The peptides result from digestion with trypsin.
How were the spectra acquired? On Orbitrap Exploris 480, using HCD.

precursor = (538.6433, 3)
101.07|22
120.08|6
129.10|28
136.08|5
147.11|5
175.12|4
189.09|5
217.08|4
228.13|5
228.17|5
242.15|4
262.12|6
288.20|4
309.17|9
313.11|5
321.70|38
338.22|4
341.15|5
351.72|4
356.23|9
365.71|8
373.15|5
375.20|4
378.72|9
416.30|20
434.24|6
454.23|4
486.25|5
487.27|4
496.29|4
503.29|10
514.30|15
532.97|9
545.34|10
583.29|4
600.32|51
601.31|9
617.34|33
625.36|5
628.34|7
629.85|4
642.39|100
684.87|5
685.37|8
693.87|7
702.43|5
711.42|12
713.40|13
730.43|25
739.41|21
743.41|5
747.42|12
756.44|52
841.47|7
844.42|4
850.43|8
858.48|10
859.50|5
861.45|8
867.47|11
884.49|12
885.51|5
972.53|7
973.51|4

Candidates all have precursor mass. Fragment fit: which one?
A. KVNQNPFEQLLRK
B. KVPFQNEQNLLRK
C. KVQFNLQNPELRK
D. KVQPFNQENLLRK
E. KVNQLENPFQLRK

Answer: C

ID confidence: confident, 99%
Fragment assignments: 147.11 is y1; 416.30 is y3; 545.34 is y4; 642.39 is y5; 321.70 is y5(2+); 756.44 is y6; 378.72 is y6(2+); 884.49 is y7; 629.85 is y10(2+); 693.87 is y11(2+); 743.41 is y12(2+); 228.17 is b2; 356.23 is b3; 503.29 is b4; 617.34 is b5; 309.17 is b5(2+); 730.43 is b6; 365.71 is b6(2+); 858.48 is b7; 972.53 is b8; 129.10 is y1-18; 625.36 is y5-17; 739.41 is y6-17; 867.47 is y7-17; 434.24 is y7-17(2+); 684.87 is y11-18(2+); 685.37 is y11-17(2+); 338.22 is b3-18; 600.32 is b5-17; 713.40 is b6-17; 841.47 is b7-17; 532.97 is precursor-17(3+); 228.13 is VQ internal; 242.15 is LQ internal; 262.12 is FN internal; 341.15 is NPE internal; 375.20 is VQF internal; 454.23 is NPEL internal; 496.29 is PELR internal; 101.07 is imm. Q; 120.08 is imm. F